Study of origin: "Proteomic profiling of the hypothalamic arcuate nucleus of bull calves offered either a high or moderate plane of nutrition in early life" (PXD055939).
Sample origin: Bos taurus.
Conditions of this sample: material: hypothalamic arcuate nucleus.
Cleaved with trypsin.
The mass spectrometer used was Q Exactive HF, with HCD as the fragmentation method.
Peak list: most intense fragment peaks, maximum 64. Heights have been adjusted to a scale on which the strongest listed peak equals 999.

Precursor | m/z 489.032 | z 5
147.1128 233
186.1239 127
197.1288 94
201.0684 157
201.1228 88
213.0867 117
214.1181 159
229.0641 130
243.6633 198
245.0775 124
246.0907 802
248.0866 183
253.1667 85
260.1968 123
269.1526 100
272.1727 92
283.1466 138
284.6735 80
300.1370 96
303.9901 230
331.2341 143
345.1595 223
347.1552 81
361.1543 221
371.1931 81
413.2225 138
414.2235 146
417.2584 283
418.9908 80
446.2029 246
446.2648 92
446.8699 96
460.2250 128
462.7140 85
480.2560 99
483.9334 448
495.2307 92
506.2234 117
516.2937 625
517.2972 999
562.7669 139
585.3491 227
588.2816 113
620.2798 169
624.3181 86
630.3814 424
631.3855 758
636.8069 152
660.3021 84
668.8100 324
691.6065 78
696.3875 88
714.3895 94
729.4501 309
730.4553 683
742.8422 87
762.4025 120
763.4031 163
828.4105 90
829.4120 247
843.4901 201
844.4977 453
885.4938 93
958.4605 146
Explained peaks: 147.1128 y1 | 462.7140 y8^2 | 506.2234 y9^2 | 562.7669 y10^2 | 620.2798 y11^2 | 668.8100 y12^2 | 446.2029 y12^3 | 495.2307 y13^3 | 417.2584 b3 | 585.3491 b5 | 714.3895 b6 | 829.4120 b7 | 958.4605 b8 | 201.1228 y2-NH3 | 300.1370 y5-NH3^2 | 588.2816 y11-CH4SO^2 | 636.8069 y12-CH4SO^2 | 660.3021 y12-NH3^2 | 253.1667 b2-NH3 | 696.3875 b6-H2O
Putative peptide: LRFPAEDEFPDLSGHNNHM(+15.99)AK
P(correct): 99%
Bond coverage: 11 of 20
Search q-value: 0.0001
Source protein: Creatine kinase B-type (CKB, Q5EA61)
Location: 12-32
Organism: Bos taurus
Precursor neutral mass: 2440.124 Da
Residues whose order the peaks leave open: L1-F3, P4-A5, G14-A20
Further peaks fit a co-eluting peptide: MNVLADALK (2+), giving 246.0907 b2 | 260.1968 y2 | 331.2341 y3 | 345.1595 b3 | 517.2972 y5 | 630.3814 y6 | 729.4501 y7 | 843.4901 y8